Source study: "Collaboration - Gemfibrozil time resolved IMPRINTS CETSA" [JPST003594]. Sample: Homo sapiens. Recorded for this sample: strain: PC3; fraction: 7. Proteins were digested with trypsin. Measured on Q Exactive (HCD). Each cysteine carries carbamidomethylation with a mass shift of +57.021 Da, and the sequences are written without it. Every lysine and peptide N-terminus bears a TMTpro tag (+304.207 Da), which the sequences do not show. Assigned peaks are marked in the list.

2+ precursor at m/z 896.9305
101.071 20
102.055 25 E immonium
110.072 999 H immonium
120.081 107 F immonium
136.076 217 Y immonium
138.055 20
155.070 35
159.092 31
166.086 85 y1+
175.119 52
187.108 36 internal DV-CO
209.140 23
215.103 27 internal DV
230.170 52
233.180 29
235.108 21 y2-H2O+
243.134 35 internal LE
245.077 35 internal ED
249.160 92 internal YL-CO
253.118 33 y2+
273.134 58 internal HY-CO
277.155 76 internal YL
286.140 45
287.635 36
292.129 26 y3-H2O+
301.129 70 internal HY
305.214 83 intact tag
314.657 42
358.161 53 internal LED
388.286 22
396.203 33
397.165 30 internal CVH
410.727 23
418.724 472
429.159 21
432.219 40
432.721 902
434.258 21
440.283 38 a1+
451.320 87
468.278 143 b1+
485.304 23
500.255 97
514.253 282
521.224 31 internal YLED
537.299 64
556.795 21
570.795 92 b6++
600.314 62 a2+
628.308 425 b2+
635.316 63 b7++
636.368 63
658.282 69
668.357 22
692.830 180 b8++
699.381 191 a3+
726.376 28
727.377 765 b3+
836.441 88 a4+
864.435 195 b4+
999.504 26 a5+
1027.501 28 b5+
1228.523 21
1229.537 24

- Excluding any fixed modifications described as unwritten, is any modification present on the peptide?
  Modifications to report: none.

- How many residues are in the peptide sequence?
  12 residues long.

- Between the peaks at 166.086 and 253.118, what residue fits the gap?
  Observed 87.032, residue mass 87.032, matched to serine (S).

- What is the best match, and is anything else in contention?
  YCVHYLEDVGSF
Chance of being right: 0.99
Alternatives: nothing close

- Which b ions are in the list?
  b1, b2, b3, b4, b5, b6, b7 and b8.